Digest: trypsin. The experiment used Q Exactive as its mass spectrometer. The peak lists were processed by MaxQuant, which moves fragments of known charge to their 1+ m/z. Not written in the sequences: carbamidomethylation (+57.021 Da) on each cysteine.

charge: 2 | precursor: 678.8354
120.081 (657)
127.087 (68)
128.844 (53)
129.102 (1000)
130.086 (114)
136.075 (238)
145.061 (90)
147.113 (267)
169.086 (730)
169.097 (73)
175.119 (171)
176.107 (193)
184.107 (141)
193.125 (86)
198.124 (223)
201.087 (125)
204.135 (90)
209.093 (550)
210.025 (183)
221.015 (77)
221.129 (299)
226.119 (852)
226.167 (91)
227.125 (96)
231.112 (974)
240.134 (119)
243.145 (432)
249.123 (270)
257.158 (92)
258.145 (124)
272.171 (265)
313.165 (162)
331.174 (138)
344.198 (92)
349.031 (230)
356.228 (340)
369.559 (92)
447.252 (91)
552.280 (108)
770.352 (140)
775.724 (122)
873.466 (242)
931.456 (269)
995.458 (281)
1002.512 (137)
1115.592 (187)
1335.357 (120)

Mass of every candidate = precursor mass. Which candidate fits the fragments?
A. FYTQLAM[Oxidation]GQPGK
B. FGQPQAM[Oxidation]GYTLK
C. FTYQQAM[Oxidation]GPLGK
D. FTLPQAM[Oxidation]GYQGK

Choice D, FTLPQAM[Oxidation]GYQGK.

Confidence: high, 99%
Peak identities:
y1 +K 147.113
y2 +G 204.135
y5 +GYQ 552.280
y7 +AM[Oxidation] 770.352
y9 +PQ 995.458
b2 +FT 249.123
y1-H2O 129.102
y1-NH3 130.086
b2-H2O 231.112
b3-H2O 344.198
a2 221.129
immonium F 120.081
immonium Y 136.075